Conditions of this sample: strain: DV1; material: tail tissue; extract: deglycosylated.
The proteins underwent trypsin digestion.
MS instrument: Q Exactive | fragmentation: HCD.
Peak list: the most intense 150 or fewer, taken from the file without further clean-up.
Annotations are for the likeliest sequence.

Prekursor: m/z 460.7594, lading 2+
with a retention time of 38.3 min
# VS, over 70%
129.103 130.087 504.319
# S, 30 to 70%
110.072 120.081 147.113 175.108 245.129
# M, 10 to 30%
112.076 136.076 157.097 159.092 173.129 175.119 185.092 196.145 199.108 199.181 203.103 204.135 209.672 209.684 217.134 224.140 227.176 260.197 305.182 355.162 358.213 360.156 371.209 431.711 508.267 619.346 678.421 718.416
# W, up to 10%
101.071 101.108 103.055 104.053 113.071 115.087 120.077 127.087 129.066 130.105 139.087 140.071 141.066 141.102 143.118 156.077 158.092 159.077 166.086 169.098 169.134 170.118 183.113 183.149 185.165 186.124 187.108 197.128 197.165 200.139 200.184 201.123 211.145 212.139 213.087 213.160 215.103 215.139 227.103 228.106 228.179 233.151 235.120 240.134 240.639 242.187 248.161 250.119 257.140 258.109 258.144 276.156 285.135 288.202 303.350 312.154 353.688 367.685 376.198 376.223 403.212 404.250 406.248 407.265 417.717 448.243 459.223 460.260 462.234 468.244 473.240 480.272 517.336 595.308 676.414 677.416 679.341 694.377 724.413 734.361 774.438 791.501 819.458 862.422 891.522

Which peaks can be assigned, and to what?
147.113 y1
260.197 y2
407.265 y3
504.319 y4
619.346 y5
718.416 y6
819.458 y7
203.103 b2
129.103 y1-H2O
130.087 y1-NH3
242.187 y2-H2O
185.092 b2-H2O
175.108 a2
312.154 int. VDP
358.213 int. PFL
360.156 int. DPF
459.223 int. VDPF
473.240 int. DPFL
101.108 imm. K
120.081 imm. F
130.105 y1-H2O isotope

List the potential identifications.
TTVDPFLK, probability 99%

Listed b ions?
b2.

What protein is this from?
40S ribosomal protein S3a (BOX15_Mlig032962g1, A0A267GAM0), residues 19 to 26 (shared; other genes: 1).